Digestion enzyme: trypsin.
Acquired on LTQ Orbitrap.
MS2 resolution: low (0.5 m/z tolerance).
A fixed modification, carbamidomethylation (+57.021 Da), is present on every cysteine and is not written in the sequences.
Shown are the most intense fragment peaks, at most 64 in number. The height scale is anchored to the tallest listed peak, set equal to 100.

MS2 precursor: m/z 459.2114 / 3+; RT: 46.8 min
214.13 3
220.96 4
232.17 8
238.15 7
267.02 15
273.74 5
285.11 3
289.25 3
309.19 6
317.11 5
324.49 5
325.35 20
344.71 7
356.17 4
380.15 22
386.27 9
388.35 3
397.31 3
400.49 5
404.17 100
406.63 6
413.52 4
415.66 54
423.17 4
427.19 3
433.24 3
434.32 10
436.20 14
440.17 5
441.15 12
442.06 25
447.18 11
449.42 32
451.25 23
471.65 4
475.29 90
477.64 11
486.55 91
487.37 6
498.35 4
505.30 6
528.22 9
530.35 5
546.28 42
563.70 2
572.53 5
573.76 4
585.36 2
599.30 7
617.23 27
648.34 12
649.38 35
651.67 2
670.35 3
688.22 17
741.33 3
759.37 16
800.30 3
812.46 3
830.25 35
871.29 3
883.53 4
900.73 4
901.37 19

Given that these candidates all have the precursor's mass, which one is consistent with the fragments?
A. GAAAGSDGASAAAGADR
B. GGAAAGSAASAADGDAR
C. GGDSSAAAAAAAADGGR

Choose C, GGDSSAAAAAAAADGGR.

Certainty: very high, 99%
Ions assigned: 404.17 y4 or b5, 486.55 y12++ or b13++, 475.29 y5, 415.66 y10++ or b11++, 546.28 y6, 830.25 b11 or y10, 617.23 y7 or b8, 451.25 y11++ or b12++, 380.15 y9++ or b10++, 901.37 b12 or y11, 688.22 b9 or y8, 759.37 y9 or b10, 477.64 b13-H2O++ or y12-H2O++, 447.18 a6, 386.27 y4-H2O or b5-H2O, 528.22 b7-H2O or y6-H2O, 232.17 y2, 530.35 y13++, 317.11 b4, 289.25 y3, 214.13 y2-H2O